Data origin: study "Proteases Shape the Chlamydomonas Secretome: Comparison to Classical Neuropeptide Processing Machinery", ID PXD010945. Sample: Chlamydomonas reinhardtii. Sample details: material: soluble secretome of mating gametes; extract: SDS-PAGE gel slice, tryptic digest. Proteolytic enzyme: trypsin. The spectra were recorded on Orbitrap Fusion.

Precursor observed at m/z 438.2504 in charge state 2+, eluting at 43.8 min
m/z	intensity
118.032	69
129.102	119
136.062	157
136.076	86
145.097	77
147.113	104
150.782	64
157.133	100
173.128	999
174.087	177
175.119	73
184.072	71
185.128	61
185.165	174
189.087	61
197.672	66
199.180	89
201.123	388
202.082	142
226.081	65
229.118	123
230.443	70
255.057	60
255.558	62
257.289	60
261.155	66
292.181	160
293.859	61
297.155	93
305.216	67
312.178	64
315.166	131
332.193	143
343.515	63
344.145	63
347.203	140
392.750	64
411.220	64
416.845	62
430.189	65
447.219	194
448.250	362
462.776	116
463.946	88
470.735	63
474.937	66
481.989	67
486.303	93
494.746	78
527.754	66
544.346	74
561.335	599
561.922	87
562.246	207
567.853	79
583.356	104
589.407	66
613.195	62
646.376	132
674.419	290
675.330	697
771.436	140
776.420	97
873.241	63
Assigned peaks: a2 (174.087), y1 (175.119), b2-H2O (184.072), b2 (202.082), b3-H2O (297.155), b3 (315.166), y3 (347.203), b4-NH3 (411.220), y4 (448.250), y5 (561.335), y6 (674.419)
Best candidate: NSLLTATR (prob. 99%)
Elemental formula: C36H66N12O13
Mass error: -1.1 ppm
Matched intensity: 25%
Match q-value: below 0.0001
Source protein: Elongation factor Tu, chloroplastic (CHLRE_07g335200v5, A8JCK3)
Taxon: Chlamydomonas reinhardtii
Precursor neutral mass: 874.486 Da
Order taken from the database: N1-S2, A6-T7